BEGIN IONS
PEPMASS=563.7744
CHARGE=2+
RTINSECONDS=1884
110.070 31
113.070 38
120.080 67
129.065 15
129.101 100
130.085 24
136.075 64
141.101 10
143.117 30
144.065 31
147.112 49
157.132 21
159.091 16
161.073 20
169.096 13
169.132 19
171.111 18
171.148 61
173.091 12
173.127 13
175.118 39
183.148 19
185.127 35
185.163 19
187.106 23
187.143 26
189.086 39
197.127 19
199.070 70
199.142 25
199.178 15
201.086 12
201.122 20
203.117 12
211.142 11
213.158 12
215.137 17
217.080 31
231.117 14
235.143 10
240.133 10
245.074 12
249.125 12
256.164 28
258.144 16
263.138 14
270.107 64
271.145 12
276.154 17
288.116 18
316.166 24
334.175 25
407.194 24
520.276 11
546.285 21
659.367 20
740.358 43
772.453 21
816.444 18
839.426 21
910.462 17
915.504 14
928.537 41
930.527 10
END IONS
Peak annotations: 129.101 = y1-H2O | 130.085 = y1-NH3 | 136.075 = Imm-Y | 147.112 = y1 | 189.086 = a2 | 199.070 = b2-H2O | 217.080 = b2 | 258.144 = y2-H2O | 270.107 = b3-H2O | 276.154 = y2 | 288.116 = b3 | 334.175 = GYL internal | 407.194 = y3 | 520.276 = y4 | 740.358 = y6 | 839.426 = y7 | 910.462 = y8
Likeliest peptide: DTAVGYLMEK, firm, 99%
Mods: none | Elemental formula: C49H79N11O17S | Theoretical neutral mass: 1125.5376 Da | Precursor mass error: -3.0 ppm | Share of listed intensity explained: 39% | Cleavages seen: 7 of 9 | Order taken from the database: D1-T2, G5-Y6

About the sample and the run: Experimental condition: organism: human gut metagenome; material: feces (ex vivo cultured gut microbiota). Digestion enzyme: trypsin. Measured on Orbitrap Exploris 480 (HCD).